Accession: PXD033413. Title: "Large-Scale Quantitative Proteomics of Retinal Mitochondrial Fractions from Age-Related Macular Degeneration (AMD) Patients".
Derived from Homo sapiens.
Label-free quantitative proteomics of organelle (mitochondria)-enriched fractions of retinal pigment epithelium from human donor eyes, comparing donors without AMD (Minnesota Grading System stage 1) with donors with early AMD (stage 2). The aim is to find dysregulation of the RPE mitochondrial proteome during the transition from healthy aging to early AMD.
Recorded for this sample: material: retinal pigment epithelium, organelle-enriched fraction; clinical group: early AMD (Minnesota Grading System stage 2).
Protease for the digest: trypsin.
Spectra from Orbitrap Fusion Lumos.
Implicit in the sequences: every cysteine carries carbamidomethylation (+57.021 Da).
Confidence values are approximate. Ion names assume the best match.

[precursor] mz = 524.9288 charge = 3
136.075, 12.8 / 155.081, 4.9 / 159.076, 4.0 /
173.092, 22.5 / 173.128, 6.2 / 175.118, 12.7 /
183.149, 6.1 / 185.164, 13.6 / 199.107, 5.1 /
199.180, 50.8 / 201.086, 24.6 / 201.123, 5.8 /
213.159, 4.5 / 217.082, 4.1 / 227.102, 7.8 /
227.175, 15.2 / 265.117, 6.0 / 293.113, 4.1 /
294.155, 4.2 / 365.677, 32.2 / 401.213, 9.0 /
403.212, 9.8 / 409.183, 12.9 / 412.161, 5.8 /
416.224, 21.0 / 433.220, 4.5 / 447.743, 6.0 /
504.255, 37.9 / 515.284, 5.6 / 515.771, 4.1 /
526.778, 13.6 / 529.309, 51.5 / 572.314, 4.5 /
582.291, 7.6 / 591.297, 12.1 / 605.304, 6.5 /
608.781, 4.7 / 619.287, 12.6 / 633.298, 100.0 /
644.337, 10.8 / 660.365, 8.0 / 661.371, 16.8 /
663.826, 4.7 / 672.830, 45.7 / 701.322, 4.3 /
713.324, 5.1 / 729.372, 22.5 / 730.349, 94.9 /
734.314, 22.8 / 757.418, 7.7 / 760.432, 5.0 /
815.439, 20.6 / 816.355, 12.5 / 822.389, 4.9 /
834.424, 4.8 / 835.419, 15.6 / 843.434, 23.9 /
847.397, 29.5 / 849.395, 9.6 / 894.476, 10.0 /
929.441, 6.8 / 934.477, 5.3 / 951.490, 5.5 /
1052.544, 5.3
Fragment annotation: 175.118 y1; 365.677 b6^2+; 433.220 b3; 504.255 b4; 605.304 a5; 633.298 b5; 713.324 b6-NH3; 730.349 b6; 815.439 a7; 843.434 b7
Proposed peptide: RFEAEPLPENTNR (0.99)
Modifications: none
Chemical formula: C67H105N21O23
Monoisotopic mass: 1571.7692 Da
Matched intensity: 35%
Backbone bonds with an ion: 6 of 12
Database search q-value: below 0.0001
From protein: Phosphatidylinositol 4-kinase type 2-alpha (PI4K2A, Q9BTU6)
Position in protein: 276-288
Measured neutral mass: 1571.765 Da
Residues whose order the peaks leave open: R1-E3, P8-N12
Likely also present: ILYEGTHLDPERK, charge 3, m/z 524.28; its peaks: 227.175 b2; 529.309 y4; 644.337 y5; 757.418 y6; 894.476 y7; 1052.544 y9